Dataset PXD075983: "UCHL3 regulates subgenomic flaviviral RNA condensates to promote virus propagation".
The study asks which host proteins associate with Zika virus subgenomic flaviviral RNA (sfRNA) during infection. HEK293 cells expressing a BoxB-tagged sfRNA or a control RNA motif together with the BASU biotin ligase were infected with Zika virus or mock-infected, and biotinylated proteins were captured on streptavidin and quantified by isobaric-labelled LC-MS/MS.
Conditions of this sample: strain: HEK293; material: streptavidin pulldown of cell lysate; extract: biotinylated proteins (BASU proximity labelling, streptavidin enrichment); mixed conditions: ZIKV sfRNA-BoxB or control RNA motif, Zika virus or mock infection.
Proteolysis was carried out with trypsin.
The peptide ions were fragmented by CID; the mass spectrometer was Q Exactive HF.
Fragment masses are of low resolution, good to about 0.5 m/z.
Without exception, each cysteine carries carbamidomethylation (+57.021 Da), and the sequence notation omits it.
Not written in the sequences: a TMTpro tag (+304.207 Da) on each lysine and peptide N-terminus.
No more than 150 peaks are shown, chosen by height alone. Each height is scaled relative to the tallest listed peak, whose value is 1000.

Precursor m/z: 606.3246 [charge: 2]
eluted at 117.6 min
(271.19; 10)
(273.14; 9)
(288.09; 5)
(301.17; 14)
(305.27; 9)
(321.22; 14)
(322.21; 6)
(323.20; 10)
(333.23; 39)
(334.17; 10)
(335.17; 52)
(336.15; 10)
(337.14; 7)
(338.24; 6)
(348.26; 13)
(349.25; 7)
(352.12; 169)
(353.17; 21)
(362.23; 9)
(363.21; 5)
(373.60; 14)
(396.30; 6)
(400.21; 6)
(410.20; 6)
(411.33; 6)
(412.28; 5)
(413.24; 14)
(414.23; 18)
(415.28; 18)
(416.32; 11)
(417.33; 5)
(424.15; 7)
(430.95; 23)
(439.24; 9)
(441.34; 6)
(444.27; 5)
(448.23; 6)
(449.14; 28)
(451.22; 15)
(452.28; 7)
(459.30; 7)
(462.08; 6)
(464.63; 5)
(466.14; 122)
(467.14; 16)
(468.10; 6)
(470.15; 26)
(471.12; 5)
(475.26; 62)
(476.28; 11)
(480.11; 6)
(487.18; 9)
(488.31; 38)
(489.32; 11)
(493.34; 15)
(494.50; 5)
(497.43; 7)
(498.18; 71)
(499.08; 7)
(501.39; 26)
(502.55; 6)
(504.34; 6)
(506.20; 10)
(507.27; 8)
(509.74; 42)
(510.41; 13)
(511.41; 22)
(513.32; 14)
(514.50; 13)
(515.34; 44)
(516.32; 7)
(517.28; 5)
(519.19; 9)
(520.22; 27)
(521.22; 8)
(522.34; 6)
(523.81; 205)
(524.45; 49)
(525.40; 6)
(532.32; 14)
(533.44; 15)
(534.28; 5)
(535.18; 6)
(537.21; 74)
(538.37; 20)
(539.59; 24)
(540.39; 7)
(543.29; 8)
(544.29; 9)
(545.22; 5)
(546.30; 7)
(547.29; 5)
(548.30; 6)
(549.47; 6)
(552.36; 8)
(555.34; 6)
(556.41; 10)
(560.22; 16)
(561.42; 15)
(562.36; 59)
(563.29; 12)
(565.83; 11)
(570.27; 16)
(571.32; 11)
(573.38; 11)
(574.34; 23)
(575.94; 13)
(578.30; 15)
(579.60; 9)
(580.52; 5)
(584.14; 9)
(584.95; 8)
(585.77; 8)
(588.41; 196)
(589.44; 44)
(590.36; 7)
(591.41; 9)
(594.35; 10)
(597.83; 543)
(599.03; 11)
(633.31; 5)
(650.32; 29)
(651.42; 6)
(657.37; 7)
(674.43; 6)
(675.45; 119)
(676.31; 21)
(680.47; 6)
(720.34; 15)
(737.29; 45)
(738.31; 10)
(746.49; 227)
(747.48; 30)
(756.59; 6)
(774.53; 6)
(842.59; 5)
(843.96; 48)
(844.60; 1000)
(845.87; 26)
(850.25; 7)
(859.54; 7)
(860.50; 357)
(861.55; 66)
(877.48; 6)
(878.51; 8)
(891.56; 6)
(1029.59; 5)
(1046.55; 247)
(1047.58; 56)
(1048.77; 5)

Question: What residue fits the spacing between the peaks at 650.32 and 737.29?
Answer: The two peaks differ by 86.97; this matches serine (S), residue mass 87.03.

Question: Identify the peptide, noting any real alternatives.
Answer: GISLANWM(ox) (99%)

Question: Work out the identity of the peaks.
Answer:
352.12 y2
466.14 y3
537.21 y4
650.32 y5
737.29 y6
475.26 b2
562.36 b3
675.45 b4
746.49 b5
860.50 b6
1046.55 b7
449.14 y3-NH3
520.22 y4-NH3
353.17 y2 iso1
467.14 y3 iso1
476.28 b2 iso1
521.22 y4-NH3 iso1
538.37 y4 iso1
563.29 b3 iso1
651.42 y5 iso1
676.31 b4 iso1
738.31 y6 iso1
747.48 b5 iso1
861.55 b6 iso1
1047.58 b7 iso1

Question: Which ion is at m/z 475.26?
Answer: The peak at m/z 475.26 is b2: the first 2 residues (GI), charge 1+.

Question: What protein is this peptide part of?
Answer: Lysozyme C (LYZ, P61626), residues 40 to 47.

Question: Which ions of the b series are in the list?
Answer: b2, b3, b4, b5, b6 and b7.

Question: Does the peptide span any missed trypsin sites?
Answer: Missed sites: 0.